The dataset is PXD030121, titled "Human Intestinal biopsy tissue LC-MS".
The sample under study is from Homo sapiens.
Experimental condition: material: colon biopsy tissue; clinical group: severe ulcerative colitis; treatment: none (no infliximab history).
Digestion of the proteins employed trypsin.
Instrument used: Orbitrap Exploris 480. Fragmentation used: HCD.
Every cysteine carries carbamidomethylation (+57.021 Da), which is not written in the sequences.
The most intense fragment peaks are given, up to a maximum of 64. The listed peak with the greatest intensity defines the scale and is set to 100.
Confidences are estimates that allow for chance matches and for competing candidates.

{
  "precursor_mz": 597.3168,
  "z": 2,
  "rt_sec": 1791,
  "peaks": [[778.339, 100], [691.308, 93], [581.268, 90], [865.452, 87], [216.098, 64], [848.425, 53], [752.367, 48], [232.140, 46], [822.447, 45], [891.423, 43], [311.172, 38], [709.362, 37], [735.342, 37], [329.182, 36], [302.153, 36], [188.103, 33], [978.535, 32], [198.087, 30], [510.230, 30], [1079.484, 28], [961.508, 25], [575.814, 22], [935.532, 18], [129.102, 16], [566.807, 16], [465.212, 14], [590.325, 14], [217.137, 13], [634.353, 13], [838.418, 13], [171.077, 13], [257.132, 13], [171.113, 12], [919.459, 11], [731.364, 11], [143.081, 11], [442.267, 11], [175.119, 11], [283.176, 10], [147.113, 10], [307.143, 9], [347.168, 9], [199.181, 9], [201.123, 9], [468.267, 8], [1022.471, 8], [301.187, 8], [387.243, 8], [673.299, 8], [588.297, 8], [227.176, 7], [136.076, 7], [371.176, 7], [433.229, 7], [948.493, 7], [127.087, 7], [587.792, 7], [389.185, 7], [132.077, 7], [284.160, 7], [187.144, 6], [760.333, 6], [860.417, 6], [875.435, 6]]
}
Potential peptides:
1. NTILK[Carbamyl]AYDGR, probability 90%
Molecular formula: C51H84N16O17; Theoretical neutral mass: 1192.6200 Da; Mass error: -0.8 ppm; Share of listed intensity explained: 49%; Bonds covered: 8 of 9; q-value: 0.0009; Organism: Homo sapiens; Precursor neutral mass: 1192.619 Da; Order not shown by the fragments: N1-T2
Fragment matches:
* 175.119 = y1
* 232.140 = y2
* 347.168 = y3
* 510.230 = y4
* 581.268 = y5
* 752.367 = y6
* 865.452 = y7
* 433.229 = y7 2+
* 978.535 = y8
* 216.098 = b2
* 329.182 = b3
* 442.267 = b4
* 735.342 = y6-NH3
* 848.425 = y7-NH3
* 961.508 = y8-NH3
* 198.087 = b2-H2O
* 311.172 = b3-H2O
* 188.103 = a2
* 301.187 = a3
* 199.181 = int(IL-CO)
* 227.176 = int(IL)
* 136.076 = immonium Y